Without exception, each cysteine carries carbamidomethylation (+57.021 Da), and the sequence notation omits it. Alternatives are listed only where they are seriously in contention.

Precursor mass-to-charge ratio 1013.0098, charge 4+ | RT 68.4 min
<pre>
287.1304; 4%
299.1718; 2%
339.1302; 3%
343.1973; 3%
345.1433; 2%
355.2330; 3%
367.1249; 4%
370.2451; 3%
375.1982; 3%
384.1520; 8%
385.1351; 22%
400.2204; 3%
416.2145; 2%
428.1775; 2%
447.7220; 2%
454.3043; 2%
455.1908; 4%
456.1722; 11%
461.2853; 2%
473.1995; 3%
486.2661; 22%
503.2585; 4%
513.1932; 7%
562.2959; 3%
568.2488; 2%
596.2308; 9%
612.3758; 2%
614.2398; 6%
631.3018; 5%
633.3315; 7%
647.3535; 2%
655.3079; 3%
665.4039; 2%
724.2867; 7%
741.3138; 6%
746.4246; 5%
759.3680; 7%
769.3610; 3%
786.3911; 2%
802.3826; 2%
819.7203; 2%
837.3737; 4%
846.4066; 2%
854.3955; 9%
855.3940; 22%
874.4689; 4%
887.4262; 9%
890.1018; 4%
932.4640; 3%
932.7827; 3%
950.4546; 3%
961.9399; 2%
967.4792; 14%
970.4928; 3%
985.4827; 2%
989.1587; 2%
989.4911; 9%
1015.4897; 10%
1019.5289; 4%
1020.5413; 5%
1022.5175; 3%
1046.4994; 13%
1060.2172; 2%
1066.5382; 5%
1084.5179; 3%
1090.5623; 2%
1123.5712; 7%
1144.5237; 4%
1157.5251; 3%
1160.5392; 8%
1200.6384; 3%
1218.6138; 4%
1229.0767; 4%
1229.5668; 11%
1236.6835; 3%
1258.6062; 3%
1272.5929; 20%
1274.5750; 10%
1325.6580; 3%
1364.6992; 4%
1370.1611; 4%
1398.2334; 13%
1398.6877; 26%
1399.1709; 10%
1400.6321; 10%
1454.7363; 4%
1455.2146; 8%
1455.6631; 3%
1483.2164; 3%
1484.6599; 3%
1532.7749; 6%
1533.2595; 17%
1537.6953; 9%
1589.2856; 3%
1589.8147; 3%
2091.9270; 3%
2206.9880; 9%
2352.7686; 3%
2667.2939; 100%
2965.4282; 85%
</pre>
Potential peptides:
1. QASDAGTQLLVGLGAPLHLDVAQQQHQQEQQQQQEAR (prob. 99%)
Elemental formula: C169H274N56O60 | Precursor error: -0.2 ppm | Backbone bonds with an ion: 22 of 36 | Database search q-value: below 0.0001 | Source protein: GH18 domain-containing protein (SMACR_12618, A0A8S8ZSP3) | Residues: 298-334 | Species: Sordaria macrospora | Neutral mass: 4048.010 Da | Stretches of unproven order: Q1-S3, D4-A5, G6-L9, G14-A15, P16-L17, V21-Q25, E35-R37
Peak labels: 2667.2939 y22, 2965.4282 y26, 855.3940 b9-NH3, 385.1351 b4-NH3, 1272.5929 y10, 967.4792 b10-H2O, 1046.4994 y17(2+), 456.1722 b5-NH3, 1400.6321 y11, 1015.4897 y8, 854.3955 b9-H2O, 2206.9880 y18, 887.4262 y7, 1537.6953 y12, 384.1520 b4-H2O, 1160.5392 y19(2+), 759.3680 y6, 1123.5712 b12-H2O, 513.1932 b6-NH3, 614.2398 b7-NH3, 1532.7749 y27(2+), 741.3138 b8-H2O, 1066.5382 b11-H2O, 631.3018 y5, 1020.5413 b21-NH3(2+), 1454.7363 y25(2+), 1229.0767 y20(2+), 1144.5237 y9, 1364.6992 b15-H2O, 503.2585 y4, 287.1304 b3, 455.1908 b5-H2O, 343.1973 int TQL, 1589.2856 y28(2+), 1483.2164 y26(2+), 355.2330 int QLL, 769.3610 y12(2+), 970.4928 b20-H2O(2+), 473.1995 b5, 932.4640 y24(3+), 375.1982 y3, 1325.6580 y22-NH3(2+), 985.4827 b10, 989.1587 y26(3+), 299.1718 int VAQ, 819.7203 y20(3+), 461.2853 int PLHL

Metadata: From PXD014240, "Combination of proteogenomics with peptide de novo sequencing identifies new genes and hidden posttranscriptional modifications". Derived from Sordaria macrospora. The sample: strain: R19027 (wild type); genotype: wild type; genome: PRJNA391581; material: mycelium; time: 7 days; medium: BMM liquid medium; method: trypsin digestion, pH 8. Digestion of the proteins employed trypsin.